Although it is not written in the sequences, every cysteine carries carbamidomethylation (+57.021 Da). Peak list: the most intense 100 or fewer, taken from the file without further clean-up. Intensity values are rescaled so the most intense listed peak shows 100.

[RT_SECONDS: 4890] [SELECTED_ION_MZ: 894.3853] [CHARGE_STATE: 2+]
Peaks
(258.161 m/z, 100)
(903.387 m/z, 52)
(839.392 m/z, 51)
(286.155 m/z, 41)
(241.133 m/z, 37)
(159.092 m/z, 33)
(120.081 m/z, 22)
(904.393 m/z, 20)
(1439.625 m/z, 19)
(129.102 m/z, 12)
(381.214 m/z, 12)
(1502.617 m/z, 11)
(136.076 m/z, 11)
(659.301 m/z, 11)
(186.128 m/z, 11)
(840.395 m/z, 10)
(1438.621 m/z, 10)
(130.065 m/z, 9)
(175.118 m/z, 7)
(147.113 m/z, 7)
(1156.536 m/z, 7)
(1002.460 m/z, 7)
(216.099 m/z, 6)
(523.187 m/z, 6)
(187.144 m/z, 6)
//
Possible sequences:
1. WVFDSSYPM[+15.9949]YDFSK | fairly high, 90%
Modified residues: oxidation on M9; Theoretical neutral mass: 1786.7549 Da; Precursor error: +0.7 ppm; Matched intensity: 80%; Bonds covered: 5 of 13; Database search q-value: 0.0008; From protein: Uncharacterized protein (LOC101245295, A0A3Q7IB42); Residues: 43-56; Protein's organism: Solanum lycopersicum; Residues the ladder does not order: W1-V2, F3-Y7, P8-M9, Y10-D11, F12-S13
Labelled peaks:
- a2, 258.161
- y7, 903.387
- y7-CH4SO, 839.392
- b2, 286.155
- imm W, 159.092
- imm F, 120.081
- y7 M+1, 904.393
- y1-H2O, 129.102
- y3, 381.214
- y12, 1502.617
- imm Y, 136.076
- y5, 659.301
- y7-CH4SO M+1, 840.395
- y12-CH4SO, 1438.621
- y1, 147.113
- y8-CH4SO, 1002.460
- PM[+15.9949]YD internal, 523.187

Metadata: Taxonomy: Solanum lycopersicum. Sample conditions: strain: Micro-Tom; material: stamens from 10 mm floral buds. Digestion: trypsin. Acquired on Q Exactive.